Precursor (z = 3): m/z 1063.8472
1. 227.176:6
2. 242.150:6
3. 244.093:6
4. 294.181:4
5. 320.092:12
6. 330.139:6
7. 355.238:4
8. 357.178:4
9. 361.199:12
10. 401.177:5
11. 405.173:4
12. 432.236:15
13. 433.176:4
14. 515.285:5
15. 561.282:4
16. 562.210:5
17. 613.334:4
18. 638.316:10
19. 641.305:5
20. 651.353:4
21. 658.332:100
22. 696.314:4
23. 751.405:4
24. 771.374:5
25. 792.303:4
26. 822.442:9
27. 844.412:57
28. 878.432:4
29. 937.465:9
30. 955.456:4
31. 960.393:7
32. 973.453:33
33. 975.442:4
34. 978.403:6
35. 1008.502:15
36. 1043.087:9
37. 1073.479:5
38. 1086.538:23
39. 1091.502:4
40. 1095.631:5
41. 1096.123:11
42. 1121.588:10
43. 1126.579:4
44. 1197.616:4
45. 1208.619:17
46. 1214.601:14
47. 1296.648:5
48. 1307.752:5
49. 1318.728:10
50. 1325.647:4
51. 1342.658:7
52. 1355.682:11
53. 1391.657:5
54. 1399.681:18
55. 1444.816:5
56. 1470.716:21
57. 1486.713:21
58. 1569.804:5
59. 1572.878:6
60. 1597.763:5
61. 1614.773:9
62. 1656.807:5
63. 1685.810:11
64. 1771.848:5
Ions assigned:
| m/z | ion |
|---|---|
| 658.332 | y5 |
| 844.412 | y6 |
| 973.453 | y7 |
| 1086.538 | y8 |
| 1486.713 | y12 |
| 1399.681 | y11 |
| 432.236 | y3 |
| 1214.601 | y9 |
| 320.092 | b3 |
| 361.199 | y2 |
| 1685.810 | y14 |
| 1614.773 | y13 |
| 960.393 | b9-H2O |
| 1342.658 | y10 |
| 978.403 | b9 |
| 242.150 | int. QL |
| 1073.479 | b10-H2O |
| 641.305 | y5-NH3 |
| 401.177 | int. QSGQ |
| 433.176 | b4 |
| 1091.502 | b10 |
| 792.303 | b7 |
| 561.282 | y4 |
Call: GM[Oxidation]DLEETSVLTQALAQSGQQLEWPEAWR (0.99)
Calculated monoisotopic mass: 3188.5084 Da
From protein: Thymidine phosphorylase (TYMP, P19971)
Location: 82-109
Precursor neutral mass: 3188.520 Da
Residues whose order the peaks leave open: G1-D3, E5-T7, S8-V9, T11-L14, W27-R28

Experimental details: Sample source (organism): Homo sapiens. Proteins were cut into peptides with trypsin. Fragmentation was carried out by HCD.